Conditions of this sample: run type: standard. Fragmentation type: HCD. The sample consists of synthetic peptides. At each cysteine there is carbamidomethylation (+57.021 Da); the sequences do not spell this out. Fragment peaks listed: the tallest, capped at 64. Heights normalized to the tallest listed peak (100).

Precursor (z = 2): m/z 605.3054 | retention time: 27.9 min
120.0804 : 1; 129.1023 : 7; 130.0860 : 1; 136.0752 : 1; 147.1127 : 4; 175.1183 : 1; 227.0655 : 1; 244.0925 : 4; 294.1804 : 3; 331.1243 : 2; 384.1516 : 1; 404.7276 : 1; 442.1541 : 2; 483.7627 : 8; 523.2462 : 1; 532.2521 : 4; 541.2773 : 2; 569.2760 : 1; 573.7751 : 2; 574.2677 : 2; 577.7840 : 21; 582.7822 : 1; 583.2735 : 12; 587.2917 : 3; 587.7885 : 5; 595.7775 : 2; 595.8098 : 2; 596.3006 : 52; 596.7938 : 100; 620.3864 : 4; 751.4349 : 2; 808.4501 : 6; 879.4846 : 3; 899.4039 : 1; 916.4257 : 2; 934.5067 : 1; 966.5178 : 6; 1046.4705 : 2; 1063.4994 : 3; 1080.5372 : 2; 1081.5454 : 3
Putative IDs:
* QDSAGMGRIFK: very strong
Theoretical neutral mass: 1208.5972 Da
Mass error: -0.8 ppm
Explained intensity: 80%
Residues the ladder does not order: G7-I9
Labelled peaks: immonium F = 120.0804; y(1)-H2O = 129.1023; y(1)-NH3 = 130.0860; y(1) = 147.1127; b(2)-NH3 = 227.0655; b(2) = 244.0925; y(2) = 294.1804; b(3) = 331.1243; b(4)-H2O = 384.1516; y(7)++ = 404.7276; b(5)-NH3 = 442.1541; y(9)++ = 483.7627; b(10)-H2O++ = 523.2462; b(10)++ = 532.2521; y(10)++ = 541.2773; prec-H2O++ = 596.3006; prec-NH3++ = 596.7938; y(5) = 620.3864; y(6) = 751.4349; y(7) = 808.4501; y(8) = 879.4846; b(9)-NH3 = 899.4039; b(9) = 916.4257; y(9) = 966.5178; b(10)-NH3 = 1046.4705; b(10) = 1063.4994; y(10) = 1081.5454